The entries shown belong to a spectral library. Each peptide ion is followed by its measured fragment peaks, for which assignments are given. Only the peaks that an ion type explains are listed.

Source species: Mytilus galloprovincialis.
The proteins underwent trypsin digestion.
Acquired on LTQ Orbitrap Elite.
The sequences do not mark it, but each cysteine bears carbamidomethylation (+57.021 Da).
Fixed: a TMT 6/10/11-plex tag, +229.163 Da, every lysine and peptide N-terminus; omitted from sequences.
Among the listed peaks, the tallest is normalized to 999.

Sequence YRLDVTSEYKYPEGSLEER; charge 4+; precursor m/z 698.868
102.055 38 imm. E
136.076 251 imm. Y
175.119 231 y1+
230.170 461 intact tag
287.136 37 y2-NH3+
304.161 218 y2+
532.308 92 b2-NH3+
690.340 255 y6+
760.418 310 b4-NH3+
777.446 142 b4+
819.380 170 y7+
859.489 36 b5-NH3+
873.458 61 b18+++
898.422 45 y8-H2O+
899.415 92 y8-NH3+
916.436 999 y8+
1079.496 315 y9+
1165.635 50 a8+
1176.604 43 b8-NH3+
1193.635 170 b8+
1356.695 118 b9+
Chance of being right: 99%

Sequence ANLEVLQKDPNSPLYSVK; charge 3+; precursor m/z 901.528
230.171 973 intact tag
273.213 159 a1+
301.208 144 b1+
376.276 391 y1+
415.253 165 b2+
475.345 121 y2+
562.377 122 y3+
657.380 601 b4+
756.450 360 b5+
869.531 212 b6+
935.577 419 y6+
997.582 152 b7+
1022.616 139 y7+
1136.656 178 y8+
1233.706 999 y9+
1348.735 176 y10+
1349.728 234 y10+ iso1
Chance of being right: 99%

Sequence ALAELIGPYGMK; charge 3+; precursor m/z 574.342
485.328 265 b3+
564.337 587 y3+
614.371 999 b4+
727.455 697 b5+
824.451 342 y5+
840.534 393 b6+
897.558 359 b7+
Chance of being right: 99%